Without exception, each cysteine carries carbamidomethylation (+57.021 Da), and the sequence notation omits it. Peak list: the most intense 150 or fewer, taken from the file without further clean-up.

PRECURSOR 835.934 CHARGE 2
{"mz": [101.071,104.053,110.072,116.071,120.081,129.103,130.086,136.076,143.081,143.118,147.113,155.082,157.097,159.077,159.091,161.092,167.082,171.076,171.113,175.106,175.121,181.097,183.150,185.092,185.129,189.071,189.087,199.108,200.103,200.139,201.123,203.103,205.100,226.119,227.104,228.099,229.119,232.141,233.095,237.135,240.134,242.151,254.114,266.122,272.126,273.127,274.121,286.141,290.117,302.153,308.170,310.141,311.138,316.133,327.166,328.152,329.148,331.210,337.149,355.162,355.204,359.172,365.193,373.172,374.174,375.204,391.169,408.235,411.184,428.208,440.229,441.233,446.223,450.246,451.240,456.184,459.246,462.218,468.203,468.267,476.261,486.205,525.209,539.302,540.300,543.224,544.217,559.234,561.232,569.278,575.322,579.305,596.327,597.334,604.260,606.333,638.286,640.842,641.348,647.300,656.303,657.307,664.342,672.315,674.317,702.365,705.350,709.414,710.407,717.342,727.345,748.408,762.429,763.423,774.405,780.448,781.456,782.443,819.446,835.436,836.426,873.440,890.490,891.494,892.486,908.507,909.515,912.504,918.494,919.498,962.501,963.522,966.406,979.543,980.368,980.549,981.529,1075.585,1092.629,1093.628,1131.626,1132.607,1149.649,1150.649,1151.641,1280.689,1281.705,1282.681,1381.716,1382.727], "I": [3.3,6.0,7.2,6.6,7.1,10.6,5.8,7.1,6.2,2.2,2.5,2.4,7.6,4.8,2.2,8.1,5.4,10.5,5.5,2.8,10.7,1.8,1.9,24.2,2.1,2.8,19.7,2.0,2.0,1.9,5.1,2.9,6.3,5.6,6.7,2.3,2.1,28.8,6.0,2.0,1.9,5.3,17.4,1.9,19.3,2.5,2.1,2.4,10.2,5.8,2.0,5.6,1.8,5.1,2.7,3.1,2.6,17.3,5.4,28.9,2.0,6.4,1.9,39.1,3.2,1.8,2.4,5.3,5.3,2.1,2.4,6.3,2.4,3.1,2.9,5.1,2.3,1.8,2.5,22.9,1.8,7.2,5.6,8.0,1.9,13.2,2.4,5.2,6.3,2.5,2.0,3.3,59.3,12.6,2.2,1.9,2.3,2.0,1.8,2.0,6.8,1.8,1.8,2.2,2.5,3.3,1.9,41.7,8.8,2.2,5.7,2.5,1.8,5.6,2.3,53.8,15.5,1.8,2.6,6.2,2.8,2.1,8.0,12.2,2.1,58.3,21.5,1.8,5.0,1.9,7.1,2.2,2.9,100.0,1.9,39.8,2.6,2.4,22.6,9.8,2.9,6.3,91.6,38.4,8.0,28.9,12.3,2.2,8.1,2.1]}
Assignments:
175.121	y1 +R
232.141	y2 +G
331.210	y3 +V
468.267	y4 +H
539.302	y5 +A
596.327	y6 +G
709.414	y7 +L
780.448	y8 +A
908.507	y9 +Q
979.543	y10 +A
1092.629	y11 +L
1149.649	y12 +G
1280.689	y13 +M
189.087	b2 +ST
451.240	y4-NH3
579.305	y6-NH3
763.423	y8-NH3
171.076	b2-H2O
272.126	b3-H2O
373.172	b4-H2O
561.232	b6-H2O
674.317	b7-H2O
161.092	a2
129.103	internal VG-CO
143.118	internal GL-CO
157.097	internal VG
171.113	internal GL
175.106	internal TT-CO
185.092	internal TT-H2O
185.129	internal LA
189.071	internal MG
200.103	internal AQ
203.103	internal TT
205.100	internal TM-CO
233.095	internal TM
237.135	internal HV
242.151	internal GLA
290.117	internal TMG
302.153	internal MGL
308.170	internal AHV
365.193	internal GAHV
101.071	Imm-Q
104.053	Imm-M
110.072	Imm-H
273.127	b3-H2O 13C
374.174	b4-H2O 13C
597.334	y6 13C
781.456	y8 13C
909.515	y9 13C
980.549	y10 13C
1093.628	y11 13C
1150.649	y12 13C
Candidate: STTTMGLAQALGAHVGR, probability 0.99
Matched intensity: 69%
Cleavages seen: 14 of 16
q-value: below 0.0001
Protein: C-1-tetrahydrofolate synthase, cytoplasmic (NCU03877, V5IKQ3)
Protein positions: 573-589
Organism: Neurospora crassa
Neutral mass: 1669.853 Da
Stretches of unproven order: S1-T2

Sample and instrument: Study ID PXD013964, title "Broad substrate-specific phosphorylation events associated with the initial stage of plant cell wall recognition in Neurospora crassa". Sample: Neurospora crassa. The sample: strain: FGSC 2489; genotype: wild type; medium: Vogel's salts, pre-grown on 2% sucrose; treatment: D-galacturonic acid + L-rhamnose; dose: 1 mM each; time: 2 minute. For digestion, trypsin was used. These spectra were measured on Q Exactive.